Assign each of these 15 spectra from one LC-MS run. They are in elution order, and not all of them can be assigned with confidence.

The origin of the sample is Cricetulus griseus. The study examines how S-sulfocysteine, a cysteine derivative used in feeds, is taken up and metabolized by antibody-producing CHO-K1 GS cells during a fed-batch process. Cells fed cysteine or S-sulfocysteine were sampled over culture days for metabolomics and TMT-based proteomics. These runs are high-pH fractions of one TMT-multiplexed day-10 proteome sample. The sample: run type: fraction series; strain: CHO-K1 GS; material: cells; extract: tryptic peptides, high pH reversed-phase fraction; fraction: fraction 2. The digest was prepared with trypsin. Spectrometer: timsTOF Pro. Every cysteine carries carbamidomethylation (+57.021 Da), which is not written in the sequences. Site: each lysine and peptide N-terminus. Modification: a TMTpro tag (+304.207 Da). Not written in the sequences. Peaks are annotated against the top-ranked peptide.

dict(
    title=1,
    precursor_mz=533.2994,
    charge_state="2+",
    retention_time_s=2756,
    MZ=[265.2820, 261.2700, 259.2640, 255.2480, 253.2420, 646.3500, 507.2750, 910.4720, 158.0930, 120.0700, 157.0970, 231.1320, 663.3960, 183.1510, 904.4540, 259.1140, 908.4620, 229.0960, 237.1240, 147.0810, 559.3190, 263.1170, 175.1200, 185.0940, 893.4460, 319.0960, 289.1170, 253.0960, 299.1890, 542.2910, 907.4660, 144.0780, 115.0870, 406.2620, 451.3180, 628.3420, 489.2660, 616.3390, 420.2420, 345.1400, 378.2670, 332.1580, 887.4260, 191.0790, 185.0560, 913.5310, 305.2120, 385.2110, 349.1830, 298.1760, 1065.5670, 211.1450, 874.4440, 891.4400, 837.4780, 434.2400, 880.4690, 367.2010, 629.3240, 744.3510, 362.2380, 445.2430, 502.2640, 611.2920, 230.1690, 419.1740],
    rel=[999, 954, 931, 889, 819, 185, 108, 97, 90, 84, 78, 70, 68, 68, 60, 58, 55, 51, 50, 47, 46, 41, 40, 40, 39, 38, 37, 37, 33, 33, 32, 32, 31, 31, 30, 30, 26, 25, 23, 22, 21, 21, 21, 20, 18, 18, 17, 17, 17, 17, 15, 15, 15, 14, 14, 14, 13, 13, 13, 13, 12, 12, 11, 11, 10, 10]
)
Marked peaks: 175.12: y1; 349.18: y3; 559.32: y5; 646.35: y6; 420.24: b1; 507.28: b2; 158.09: y1-NH3; 332.16: y3-NH3; 445.24: y4-NH3; 542.29: y5-NH3; 628.34: y6-H2O; 629.32: y6-NH3; 489.27: b2-H2O; 305.21: intact tag
Proposed peptide: DSPLSSR (90%)

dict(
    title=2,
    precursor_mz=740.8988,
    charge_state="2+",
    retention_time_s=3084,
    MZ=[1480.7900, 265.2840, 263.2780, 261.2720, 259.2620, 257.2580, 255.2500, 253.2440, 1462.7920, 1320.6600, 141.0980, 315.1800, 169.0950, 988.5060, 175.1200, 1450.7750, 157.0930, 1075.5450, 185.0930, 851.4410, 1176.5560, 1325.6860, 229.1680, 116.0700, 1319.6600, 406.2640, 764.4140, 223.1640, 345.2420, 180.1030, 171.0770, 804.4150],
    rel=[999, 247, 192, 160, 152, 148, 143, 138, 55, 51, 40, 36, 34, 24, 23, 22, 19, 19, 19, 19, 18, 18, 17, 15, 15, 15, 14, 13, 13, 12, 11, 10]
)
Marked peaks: 175.12: y1; 804.42: y8; 988.51: y10; 1075.55: y11; 406.26: b1; 764.41: b5; 851.44: b6; 1480.79: precursor
Proposed peptide: TSPSSSPASLSR (90%)

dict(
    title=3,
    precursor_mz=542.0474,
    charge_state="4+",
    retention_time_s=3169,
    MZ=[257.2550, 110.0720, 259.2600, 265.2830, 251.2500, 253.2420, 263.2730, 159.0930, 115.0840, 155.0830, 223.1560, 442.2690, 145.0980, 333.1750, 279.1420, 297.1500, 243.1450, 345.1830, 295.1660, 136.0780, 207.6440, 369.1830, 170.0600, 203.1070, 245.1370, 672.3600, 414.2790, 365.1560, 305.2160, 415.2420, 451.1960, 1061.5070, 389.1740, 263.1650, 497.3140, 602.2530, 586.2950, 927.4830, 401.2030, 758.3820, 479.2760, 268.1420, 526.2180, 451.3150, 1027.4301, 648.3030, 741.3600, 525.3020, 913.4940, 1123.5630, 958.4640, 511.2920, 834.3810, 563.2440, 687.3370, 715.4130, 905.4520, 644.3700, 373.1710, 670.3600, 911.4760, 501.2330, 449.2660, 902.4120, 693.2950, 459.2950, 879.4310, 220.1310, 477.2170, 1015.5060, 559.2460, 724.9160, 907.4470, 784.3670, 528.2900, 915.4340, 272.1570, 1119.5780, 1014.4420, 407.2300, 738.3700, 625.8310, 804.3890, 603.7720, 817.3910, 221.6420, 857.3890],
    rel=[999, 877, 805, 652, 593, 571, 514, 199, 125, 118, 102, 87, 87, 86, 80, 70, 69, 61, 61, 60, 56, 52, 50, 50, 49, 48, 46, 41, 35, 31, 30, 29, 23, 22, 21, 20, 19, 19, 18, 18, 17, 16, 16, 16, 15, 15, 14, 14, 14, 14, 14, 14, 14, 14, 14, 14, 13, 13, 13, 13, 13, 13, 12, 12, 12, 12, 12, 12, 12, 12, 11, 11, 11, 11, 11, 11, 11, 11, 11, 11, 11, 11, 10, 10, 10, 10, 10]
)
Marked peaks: 451.32: y1; 442.27: b1; 221.64: b1 2+; 672.36: b3; 525.30: b2-H2O; 414.28: a1; 644.37: a3; 110.07: immonium H; 159.09: immonium W; 305.22: intact tag
Proposed peptide: HTEAATAQREEWK (75%)

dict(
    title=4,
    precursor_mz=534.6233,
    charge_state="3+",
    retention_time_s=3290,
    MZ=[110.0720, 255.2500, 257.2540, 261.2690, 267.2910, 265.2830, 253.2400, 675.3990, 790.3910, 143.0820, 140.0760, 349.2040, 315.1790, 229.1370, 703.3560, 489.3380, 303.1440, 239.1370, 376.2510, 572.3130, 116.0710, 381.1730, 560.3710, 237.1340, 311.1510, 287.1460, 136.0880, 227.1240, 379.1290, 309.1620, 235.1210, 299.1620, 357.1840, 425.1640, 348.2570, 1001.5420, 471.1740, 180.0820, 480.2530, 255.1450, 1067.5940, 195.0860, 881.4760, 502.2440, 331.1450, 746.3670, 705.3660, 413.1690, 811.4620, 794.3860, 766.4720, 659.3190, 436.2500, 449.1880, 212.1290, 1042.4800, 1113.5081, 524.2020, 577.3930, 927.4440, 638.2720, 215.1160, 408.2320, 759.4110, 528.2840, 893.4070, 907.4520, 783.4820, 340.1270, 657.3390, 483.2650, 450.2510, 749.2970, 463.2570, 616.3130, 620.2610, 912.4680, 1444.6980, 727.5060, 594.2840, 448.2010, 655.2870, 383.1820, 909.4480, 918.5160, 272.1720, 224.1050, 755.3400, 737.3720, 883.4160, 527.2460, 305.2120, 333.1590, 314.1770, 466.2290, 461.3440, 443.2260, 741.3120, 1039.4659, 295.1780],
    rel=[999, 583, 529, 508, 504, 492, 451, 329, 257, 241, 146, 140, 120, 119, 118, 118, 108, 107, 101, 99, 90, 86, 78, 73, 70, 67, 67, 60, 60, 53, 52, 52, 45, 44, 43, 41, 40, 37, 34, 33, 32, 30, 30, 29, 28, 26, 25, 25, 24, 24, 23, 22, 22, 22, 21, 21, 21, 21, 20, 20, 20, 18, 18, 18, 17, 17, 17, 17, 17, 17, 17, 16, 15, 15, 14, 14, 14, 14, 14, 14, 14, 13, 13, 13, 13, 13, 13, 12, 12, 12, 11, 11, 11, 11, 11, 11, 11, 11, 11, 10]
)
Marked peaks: 272.17: y2; 572.31: y5; 703.36: y6; 790.39: y7; 927.44: y8; 1042.48: y9; 1113.51: y10; 376.25: b1; 489.34: b2; 560.37: b3; 675.40: b4; 450.25: b6 2+; 255.15: y2-NH3; 483.27: y4-H2O; 909.45: y8-H2O; 881.48: b6-H2O; 657.34: b10-NH3 2+; 705.37: b11-H2O 2+; 348.26: a1; 461.34: a2; 331.15: internal MAQ; 340.13: internal DHS; 110.07: immonium H; 305.21: intact tag
Proposed peptide: ALADHSMAQTPR (90%)

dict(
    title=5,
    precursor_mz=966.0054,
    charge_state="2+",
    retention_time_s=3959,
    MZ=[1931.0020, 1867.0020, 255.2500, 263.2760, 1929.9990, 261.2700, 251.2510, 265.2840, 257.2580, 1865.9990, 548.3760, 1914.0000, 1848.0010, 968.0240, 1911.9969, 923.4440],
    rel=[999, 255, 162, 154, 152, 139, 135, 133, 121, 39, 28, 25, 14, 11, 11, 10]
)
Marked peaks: 548.38: y2; 1931.00: precursor
Proposed peptide: SEANTDLM[Oxidation]GGSPK (60%)

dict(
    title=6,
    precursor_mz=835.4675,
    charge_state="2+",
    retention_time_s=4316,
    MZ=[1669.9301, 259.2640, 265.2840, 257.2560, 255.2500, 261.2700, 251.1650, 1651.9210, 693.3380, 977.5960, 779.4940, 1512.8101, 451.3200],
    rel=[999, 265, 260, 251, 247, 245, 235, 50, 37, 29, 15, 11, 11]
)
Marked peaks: 451.32: y1; 977.60: y7; 693.34: b4; 1669.93: precursor
Proposed peptide: EGSDGPLATSK (60%)

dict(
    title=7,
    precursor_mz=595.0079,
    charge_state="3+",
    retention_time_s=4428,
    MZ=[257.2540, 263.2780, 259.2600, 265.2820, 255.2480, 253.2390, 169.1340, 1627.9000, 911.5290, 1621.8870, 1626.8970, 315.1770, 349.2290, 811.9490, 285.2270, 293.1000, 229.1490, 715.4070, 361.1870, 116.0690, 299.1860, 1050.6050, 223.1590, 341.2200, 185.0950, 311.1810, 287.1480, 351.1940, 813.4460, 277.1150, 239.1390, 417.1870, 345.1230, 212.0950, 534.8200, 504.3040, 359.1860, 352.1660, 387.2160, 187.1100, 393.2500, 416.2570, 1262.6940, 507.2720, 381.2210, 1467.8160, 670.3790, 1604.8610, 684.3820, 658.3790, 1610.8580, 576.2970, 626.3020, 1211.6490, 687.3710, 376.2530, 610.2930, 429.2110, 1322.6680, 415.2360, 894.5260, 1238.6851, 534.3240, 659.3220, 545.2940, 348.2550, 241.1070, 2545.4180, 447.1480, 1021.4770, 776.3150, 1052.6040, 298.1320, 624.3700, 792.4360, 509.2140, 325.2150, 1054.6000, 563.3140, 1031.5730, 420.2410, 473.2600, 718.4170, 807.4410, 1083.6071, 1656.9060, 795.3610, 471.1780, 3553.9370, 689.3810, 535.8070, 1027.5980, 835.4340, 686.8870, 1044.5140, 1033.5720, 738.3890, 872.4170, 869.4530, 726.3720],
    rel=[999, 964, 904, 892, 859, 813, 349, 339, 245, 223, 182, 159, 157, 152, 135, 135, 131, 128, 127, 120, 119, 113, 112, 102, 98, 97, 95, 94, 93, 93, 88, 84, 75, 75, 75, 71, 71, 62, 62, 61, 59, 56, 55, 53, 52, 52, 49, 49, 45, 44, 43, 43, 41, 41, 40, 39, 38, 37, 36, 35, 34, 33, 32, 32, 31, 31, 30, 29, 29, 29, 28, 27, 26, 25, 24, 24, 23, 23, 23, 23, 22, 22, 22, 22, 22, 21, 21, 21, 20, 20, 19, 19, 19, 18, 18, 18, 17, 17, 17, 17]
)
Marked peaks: 416.26: y3; 545.29: y4; 658.38: y5; 715.41: y6; 911.53: y8; 534.32: y9 2+; 376.25: b1; 504.30: b2; 534.82: b7 2+; 563.31: b8 2+; 684.38: b10 2+; 1262.69: y11-NH3; 1050.61: b7-H2O; 348.26: a1
Proposed peptide: AQPDRPVGLEQLR (90%)

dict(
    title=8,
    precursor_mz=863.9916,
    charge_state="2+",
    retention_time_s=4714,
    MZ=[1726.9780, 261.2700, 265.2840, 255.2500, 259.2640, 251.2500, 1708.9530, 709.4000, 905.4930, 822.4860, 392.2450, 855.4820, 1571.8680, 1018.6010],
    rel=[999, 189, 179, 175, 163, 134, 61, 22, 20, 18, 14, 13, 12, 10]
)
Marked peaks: 709.40: y3; 822.49: y4; 392.25: b1; 905.49: b6; 1018.60: b7; 855.48: precursor-NH3 2+; 1726.98: precursor
Proposed peptide: SNGQTIIEEK (90%)

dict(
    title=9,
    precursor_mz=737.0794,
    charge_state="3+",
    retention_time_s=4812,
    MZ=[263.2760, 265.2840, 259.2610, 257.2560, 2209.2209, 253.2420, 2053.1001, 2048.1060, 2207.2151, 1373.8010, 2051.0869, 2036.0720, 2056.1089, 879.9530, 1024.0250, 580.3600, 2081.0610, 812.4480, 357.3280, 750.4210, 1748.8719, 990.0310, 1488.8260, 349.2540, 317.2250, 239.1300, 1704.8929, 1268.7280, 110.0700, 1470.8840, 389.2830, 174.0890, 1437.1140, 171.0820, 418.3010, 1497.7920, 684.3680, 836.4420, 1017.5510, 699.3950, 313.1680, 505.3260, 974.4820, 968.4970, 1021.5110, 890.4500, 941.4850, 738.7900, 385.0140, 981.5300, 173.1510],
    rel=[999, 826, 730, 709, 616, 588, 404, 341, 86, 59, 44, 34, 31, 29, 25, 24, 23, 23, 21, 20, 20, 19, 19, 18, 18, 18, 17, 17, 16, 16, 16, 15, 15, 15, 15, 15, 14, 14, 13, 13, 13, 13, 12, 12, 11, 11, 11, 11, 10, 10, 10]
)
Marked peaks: 580.36: y2; 812.45: y4; 941.49: y5; 1373.80: y6; 1488.83: y7; 1704.89: y9; 418.30: b1; 505.33: b2; 836.44: b5; 1268.73: b6; 699.40: b7 2+; 879.95: b10 2+; 2209.22: precursor
Proposed peptide: LSSEDKETMEK (90%)

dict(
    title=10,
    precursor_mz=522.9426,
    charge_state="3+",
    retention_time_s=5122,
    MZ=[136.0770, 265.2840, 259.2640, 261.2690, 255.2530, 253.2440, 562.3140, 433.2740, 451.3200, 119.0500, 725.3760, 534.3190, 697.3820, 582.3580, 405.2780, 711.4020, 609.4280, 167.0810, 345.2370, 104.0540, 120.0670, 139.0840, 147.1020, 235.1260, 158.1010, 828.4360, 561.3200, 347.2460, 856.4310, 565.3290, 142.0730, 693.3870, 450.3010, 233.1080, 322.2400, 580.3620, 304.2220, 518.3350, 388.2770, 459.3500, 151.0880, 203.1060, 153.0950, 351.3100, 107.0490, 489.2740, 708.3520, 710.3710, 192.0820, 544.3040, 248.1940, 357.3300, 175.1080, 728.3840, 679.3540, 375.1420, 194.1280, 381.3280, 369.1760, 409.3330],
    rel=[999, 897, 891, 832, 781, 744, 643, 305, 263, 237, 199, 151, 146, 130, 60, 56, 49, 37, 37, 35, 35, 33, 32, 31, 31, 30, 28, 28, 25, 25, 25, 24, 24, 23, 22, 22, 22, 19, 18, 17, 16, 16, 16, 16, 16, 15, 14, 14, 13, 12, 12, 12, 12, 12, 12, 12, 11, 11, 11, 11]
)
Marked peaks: 451.32: y1; 582.36: y2; 711.40: y3; 433.27: b1; 562.31: b2; 725.38: b3; 856.43: b4; 565.33: y2-NH3; 693.39: y3-H2O; 544.30: b2-H2O; 708.35: b3-NH3; 405.28: a1; 534.32: a2; 697.38: a3; 104.05: immonium M; 136.08: immonium Y
Proposed peptide: QEYMEMK (99%)

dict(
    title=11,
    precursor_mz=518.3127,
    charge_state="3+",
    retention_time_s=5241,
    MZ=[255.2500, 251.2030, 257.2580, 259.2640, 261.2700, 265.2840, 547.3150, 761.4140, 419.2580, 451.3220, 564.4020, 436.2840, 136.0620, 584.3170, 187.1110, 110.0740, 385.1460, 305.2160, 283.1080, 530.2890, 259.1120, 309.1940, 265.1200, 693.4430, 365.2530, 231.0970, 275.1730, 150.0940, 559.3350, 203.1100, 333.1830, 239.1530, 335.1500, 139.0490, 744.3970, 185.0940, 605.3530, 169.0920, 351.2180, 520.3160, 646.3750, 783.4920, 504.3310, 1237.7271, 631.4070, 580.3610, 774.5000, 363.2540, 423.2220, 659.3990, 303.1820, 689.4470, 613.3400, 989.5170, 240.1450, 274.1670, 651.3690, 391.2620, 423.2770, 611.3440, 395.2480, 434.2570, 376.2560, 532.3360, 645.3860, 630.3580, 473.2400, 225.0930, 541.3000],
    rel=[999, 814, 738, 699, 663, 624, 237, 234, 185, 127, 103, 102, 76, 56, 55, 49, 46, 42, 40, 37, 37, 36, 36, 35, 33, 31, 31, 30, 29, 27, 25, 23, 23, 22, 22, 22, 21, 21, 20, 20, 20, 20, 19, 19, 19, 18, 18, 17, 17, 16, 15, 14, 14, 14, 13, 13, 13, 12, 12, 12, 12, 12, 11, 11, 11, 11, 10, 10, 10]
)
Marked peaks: 451.32: y1; 564.40: y2; 693.44: y3; 303.18: y5 3+; 419.26: b1; 547.32: b2; 646.38: b3; 761.41: b4; 989.52: b6; 774.50: y4-H2O; 559.34: y7-NH3 2+; 530.29: b2-NH3; 744.40: b4-NH3; 391.26: a1; 305.22: intact tag
Proposed peptide: NQVDVEIK (99%)

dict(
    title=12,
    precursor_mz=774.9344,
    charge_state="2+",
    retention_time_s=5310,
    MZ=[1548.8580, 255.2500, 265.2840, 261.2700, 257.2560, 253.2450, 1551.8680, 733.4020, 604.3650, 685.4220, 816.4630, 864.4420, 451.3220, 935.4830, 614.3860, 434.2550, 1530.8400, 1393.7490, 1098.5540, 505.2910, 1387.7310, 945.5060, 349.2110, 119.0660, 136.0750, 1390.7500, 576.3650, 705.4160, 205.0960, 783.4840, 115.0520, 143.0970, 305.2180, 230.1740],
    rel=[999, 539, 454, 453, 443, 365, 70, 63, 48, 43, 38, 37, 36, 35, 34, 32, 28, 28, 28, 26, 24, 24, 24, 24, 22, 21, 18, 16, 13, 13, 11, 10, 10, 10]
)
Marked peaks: 451.32: y1; 614.39: y2; 685.42: y3; 816.46: y4; 945.51: y5; 434.26: b1; 505.29: b2; 604.37: b3; 733.40: b4; 864.44: b5; 935.48: b6; 1098.55: b7; 576.37: a3; 705.42: a4; 1548.86: precursor; 136.08: immonium Y; 305.22: intact tag
Proposed peptide: EAVEMAYK (90%)

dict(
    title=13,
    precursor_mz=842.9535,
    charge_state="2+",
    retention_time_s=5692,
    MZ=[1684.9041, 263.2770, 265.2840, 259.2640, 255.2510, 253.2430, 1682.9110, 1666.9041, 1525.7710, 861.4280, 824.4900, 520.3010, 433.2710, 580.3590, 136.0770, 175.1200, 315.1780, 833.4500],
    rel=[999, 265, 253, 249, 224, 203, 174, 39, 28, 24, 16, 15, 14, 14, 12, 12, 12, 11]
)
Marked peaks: 580.36: y2; 824.49: y4; 433.27: b1; 520.30: b2; 861.43: b5; 1684.90: precursor
Proposed peptide: QSPEDMLEK (90%)

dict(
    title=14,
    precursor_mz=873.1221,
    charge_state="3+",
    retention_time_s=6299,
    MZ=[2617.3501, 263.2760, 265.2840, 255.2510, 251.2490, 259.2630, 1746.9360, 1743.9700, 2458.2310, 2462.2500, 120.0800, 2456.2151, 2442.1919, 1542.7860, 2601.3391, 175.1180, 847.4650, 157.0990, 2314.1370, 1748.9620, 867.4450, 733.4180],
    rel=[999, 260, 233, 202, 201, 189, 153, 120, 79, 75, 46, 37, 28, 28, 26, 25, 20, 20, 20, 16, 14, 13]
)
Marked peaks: 175.12: y1; 1542.79: y10; 733.42: b4; 847.47: b5; 867.45: precursor-NH3 3+; 2617.35: precursor; 120.08: immonium F
Proposed peptide: SNLNNIDFQMAAEEEKR (90%)

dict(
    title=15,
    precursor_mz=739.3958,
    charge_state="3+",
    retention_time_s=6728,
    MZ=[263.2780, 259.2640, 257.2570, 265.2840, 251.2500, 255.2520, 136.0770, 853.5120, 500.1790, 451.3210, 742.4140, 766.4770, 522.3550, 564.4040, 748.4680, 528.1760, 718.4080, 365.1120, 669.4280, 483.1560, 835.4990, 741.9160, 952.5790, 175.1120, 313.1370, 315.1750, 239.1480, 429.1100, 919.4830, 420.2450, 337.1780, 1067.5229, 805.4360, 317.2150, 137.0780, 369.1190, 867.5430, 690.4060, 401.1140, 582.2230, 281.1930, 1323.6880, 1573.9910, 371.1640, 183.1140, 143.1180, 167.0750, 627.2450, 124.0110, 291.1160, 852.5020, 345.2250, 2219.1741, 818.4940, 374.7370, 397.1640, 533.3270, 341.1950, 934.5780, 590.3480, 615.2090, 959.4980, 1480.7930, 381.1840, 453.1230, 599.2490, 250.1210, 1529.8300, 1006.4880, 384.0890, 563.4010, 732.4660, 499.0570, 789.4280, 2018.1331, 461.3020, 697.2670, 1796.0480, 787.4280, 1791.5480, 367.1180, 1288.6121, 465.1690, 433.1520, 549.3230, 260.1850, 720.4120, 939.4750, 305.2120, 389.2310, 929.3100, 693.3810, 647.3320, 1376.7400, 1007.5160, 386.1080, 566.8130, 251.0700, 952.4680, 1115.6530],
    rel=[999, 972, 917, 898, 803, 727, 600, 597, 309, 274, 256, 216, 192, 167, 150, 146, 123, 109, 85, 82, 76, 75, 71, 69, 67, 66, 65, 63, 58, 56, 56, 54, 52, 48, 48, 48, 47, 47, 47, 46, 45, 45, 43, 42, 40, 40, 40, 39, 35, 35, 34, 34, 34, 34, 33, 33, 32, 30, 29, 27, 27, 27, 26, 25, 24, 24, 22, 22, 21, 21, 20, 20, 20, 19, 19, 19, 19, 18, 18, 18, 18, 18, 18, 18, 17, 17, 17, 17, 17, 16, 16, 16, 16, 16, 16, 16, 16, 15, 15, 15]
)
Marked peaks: 451.32: y1; 522.36: y2; 669.43: y3; 766.48: y4; 420.25: b1; 533.33: b2; 590.35: b3; 718.41: b4; 805.44: b5; 919.48: b6; 748.47: y4-H2O; 787.43: b5-H2O
Proposed peptide: DLGQSNSDLDTPFAK (90%)